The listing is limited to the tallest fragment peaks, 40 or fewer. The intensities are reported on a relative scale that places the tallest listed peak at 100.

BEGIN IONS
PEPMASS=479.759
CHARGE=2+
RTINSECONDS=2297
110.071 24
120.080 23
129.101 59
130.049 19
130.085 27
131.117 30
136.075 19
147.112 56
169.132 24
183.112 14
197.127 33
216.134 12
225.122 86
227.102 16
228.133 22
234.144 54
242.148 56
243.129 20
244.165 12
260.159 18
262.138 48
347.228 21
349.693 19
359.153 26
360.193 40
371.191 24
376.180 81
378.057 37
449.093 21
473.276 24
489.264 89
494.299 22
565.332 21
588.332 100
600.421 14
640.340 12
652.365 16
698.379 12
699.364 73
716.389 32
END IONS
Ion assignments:
mz,ion
129.10,y1-H2O+
130.05,b1+
130.09,y1-NH3+
147.11,y1+
225.12,b2-H2O+
228.13,int(QV)
242.15,int(LQ)
262.14,y2+
349.69,y6-H2O++
359.15,y3-NH3+
371.19,b3+
376.18,y3+
489.26,y4+
565.33,b5-H2O+
588.33,y5+
698.38,y6-H2O+
699.36,y6-NH3+
716.39,y6+
Proposed peptides:
  [Acetyl]-SLQVLNDK, secure, 99%
PTMs: acetylation on the N-terminus; Formula: C41H71N11O15; Calculated mass: 957.5131 Da; Cleavages seen: 7 of 7; Source protein: Transforming acidic coiled-coil-containing protein 3 (TACC3, Q9Y6A5)

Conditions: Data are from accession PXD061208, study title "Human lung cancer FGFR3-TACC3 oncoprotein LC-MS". Organism: Homo sapiens. RIPA lysis, anti-FLAG M2 bead immunoprecipitation, FASP trypsin digestion; nanoLC (C18, 60 min gradient) on Orbitrap Exploris 480 with FAIMS (-40/-60 V), DDA HCD, label-free. Experimental condition: strain: A549; material: cell lysate immunoprecipitate; extract: anti-FLAG immunoprecipitation. Protein cleavage by trypsin. Mass spectrometer: Orbitrap Exploris 480. Fragmentation method: HCD.